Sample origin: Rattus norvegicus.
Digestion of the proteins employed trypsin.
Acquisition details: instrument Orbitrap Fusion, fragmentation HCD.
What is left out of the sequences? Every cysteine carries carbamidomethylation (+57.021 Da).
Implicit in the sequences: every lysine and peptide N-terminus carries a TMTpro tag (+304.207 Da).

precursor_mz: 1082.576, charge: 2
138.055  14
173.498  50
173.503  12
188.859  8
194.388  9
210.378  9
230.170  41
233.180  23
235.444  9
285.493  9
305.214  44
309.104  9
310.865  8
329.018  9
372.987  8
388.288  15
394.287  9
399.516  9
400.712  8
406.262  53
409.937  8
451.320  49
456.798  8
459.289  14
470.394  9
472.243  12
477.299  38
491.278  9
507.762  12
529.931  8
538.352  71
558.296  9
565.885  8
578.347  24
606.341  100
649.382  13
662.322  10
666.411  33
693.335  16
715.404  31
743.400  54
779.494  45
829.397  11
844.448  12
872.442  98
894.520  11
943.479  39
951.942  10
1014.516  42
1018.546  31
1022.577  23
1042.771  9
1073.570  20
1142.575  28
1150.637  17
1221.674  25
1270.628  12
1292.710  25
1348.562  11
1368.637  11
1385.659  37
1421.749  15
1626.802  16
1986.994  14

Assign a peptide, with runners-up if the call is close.
* TAEHEAAQQDLQSK (confidence 99%)

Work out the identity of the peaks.
cleaved tag (305.214); b1+ (406.262); y1+ (451.320); b2-H2O+ (459.289); b2+ (477.299); b7++ (507.762); y2+ (538.352); a3+ (578.347); b3+ (606.341); y3-NH3+ (649.382); y3+ (666.411); b10++ (693.335); a4+ (715.404); b4+ (743.400); y4+ (779.494); a5+ (844.448); b5+ (872.442); y5+ (894.520); b6+ (943.479); b7+ (1014.516); y6+ (1022.577); p-H2O++ (1073.570); b8+ (1142.575); y7+ (1150.637); y8+ (1221.674); b9+ (1270.628); y9+ (1292.710); b10-NH3+ (1368.637); b10+ (1385.659); y10+ (1421.749); b12+ (1626.802)

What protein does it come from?
Kinectin 1 (Ktn1, A0A8I6A4W2), residues 510 to 523.

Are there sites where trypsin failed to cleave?
None.